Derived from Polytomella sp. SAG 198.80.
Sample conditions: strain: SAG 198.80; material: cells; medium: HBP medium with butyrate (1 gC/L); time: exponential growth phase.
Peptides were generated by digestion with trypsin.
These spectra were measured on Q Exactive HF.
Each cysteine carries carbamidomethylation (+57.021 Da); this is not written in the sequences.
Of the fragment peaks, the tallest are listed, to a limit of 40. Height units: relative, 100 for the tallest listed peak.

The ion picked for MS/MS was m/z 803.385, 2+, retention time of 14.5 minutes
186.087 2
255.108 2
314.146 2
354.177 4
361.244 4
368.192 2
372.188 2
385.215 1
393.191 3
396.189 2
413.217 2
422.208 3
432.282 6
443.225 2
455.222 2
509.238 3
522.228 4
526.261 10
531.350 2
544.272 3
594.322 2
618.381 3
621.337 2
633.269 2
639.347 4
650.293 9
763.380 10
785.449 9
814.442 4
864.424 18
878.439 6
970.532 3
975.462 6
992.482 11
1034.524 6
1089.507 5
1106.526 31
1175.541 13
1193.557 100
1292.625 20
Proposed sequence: GAANVSNQTIQESMR - almost certain
Explained intensity: 73% | Cleavage: one end was not made by the enzyme | Order taken from the database: G1-N4, Q11-E12, S13-R15
What each peak is:
mz,ion
186.087,int AN
314.146,b4+
372.188,int ANVS
393.191,y3+
396.189,b5-NH3+
413.217,b5+
633.269,y5-NH3+
650.293,y5+
763.380,y6+
864.424,y7+
975.462,y8-NH3+
992.482,y8+
1089.507,y9-NH3+
1106.526,y9+
1175.541,y10-H2O+
1193.557,y10+
1292.625,y11+